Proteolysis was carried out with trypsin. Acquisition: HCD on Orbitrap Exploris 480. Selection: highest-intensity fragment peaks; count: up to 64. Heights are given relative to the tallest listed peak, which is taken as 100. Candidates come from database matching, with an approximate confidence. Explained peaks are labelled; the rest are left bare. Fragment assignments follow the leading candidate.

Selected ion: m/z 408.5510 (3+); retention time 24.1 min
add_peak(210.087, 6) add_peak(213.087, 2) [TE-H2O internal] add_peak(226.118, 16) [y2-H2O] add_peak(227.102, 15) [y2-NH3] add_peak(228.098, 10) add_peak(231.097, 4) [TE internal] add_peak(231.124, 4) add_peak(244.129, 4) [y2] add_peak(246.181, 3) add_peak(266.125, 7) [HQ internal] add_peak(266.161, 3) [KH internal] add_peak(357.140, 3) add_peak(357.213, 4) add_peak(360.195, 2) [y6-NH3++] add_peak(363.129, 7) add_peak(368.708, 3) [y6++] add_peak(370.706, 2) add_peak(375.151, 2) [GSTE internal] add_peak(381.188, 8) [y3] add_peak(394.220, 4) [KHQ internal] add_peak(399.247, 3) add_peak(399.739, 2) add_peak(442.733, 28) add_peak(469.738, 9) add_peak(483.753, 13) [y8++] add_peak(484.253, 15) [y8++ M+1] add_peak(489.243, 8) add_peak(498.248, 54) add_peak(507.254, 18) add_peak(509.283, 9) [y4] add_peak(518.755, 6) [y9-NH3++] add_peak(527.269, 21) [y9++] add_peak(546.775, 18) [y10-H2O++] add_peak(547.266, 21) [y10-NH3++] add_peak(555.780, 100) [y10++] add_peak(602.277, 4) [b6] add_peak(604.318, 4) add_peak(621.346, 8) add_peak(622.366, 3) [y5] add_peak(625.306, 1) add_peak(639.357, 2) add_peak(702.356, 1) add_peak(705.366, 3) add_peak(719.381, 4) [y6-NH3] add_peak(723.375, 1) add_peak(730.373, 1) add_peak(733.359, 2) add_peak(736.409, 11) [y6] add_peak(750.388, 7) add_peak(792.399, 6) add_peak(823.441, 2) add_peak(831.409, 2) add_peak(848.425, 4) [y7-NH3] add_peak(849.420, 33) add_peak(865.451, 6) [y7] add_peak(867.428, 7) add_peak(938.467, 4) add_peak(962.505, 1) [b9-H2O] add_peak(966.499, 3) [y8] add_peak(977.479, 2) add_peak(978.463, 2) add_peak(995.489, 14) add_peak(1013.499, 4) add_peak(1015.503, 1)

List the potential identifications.
IGSTENLKHQP
How sure: 99%
Runners-up: n/a